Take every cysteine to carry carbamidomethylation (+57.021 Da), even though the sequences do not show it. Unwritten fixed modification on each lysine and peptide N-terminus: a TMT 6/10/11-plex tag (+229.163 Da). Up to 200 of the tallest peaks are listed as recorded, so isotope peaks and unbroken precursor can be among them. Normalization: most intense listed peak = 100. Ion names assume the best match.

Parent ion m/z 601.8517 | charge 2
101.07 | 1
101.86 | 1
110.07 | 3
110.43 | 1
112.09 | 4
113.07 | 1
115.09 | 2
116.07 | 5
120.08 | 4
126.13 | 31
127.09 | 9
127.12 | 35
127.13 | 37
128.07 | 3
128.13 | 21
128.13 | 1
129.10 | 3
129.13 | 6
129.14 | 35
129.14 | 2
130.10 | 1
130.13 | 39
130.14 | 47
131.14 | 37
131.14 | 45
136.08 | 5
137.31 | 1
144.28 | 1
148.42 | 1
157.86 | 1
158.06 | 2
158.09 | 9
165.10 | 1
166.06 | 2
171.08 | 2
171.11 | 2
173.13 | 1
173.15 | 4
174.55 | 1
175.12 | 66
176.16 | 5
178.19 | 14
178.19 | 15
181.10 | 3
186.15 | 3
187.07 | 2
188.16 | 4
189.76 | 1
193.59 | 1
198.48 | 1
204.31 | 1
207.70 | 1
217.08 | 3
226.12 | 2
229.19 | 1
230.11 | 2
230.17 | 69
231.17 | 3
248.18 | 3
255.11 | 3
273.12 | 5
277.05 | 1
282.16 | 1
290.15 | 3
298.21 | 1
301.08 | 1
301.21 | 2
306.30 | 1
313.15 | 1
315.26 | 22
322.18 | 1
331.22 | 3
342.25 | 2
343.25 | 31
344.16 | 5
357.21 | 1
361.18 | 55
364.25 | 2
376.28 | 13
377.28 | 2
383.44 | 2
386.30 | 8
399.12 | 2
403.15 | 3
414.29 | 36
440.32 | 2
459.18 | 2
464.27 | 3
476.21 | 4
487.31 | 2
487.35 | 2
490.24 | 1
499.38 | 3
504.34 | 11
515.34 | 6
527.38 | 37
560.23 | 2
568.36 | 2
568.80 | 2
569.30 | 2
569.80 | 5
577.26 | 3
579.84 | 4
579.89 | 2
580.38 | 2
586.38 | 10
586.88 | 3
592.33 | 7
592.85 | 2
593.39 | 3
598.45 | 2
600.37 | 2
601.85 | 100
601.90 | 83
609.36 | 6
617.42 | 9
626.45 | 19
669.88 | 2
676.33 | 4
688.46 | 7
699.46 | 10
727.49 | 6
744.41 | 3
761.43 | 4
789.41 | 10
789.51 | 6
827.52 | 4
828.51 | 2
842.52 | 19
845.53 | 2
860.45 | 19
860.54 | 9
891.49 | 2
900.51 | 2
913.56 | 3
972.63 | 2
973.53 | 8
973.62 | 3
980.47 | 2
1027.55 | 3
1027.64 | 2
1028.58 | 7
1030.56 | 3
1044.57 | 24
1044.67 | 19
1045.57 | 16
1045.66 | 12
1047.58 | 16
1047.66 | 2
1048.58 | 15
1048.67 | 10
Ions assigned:
| m/z | ion |
|---|---|
| 175.12 | y(1) |
| 290.15 | y(2) |
| 361.18 | y(3) |
| 476.21 | y(4) |
| 577.26 | y(5) |
| 676.33 | y(6) |
| 789.41 | y(7) |
| 860.45 | y(8) |
| 343.25 | b(1) |
| 414.29 | b(2) |
| 527.38 | b(3) |
| 626.45 | b(4) |
| 727.49 | b(5) |
| 842.52 | b(6) |
| 913.56 | b(7) |
| 1028.58 | b(8) |
| 158.09 | y(1)-NH3 |
| 273.12 | y(2)-NH3 |
| 344.16 | y(3)-NH3 |
| 459.18 | y(4)-NH3 |
| 560.23 | y(5)-NH3 |
| 315.26 | a(1) |
| 386.30 | a(2) |
| 499.38 | a(3) |
| 598.45 | a(4) |
| 592.85 | parent-H2O^2 |
| 601.85 | parent^2 |
| 187.07 | internal-DA |
| 217.08 | internal-TD |
| 403.15 | internal-TDAD |
| 112.09 | R-NH3 immonium |
| 230.17 | whole tag |
| 126.13 | reporter ion |
| 127.12 | reporter ion |
| 127.13 | reporter ion |
| 128.13 | reporter ion |
| 128.13 | reporter ion |
| 129.13 | reporter ion |
| 129.14 | reporter ion |
| 129.14 | reporter ion |
| 130.13 | reporter ion |
| 130.14 | reporter ion |
| 131.14 | reporter ion |
| 131.14 | reporter ion |
| 231.17 | whole tag+i |
Peptide: LALVTDADR
Est. probability: 99%
PTMs: only the fixed ones | Formula: C49[13C]4H92N13[15N]O17 | Theoretical neutral mass: 1201.6869 Da | Mass error: +1.6 ppm | Explained intensity: 64% | Cleavages seen: 8 of 8 | Residues whose order the peaks leave open: none

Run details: Origin (species): Homo sapiens. Enzymatic digestion was performed using trypsin. MS instrument: Q Exactive | fragmentation: HCD.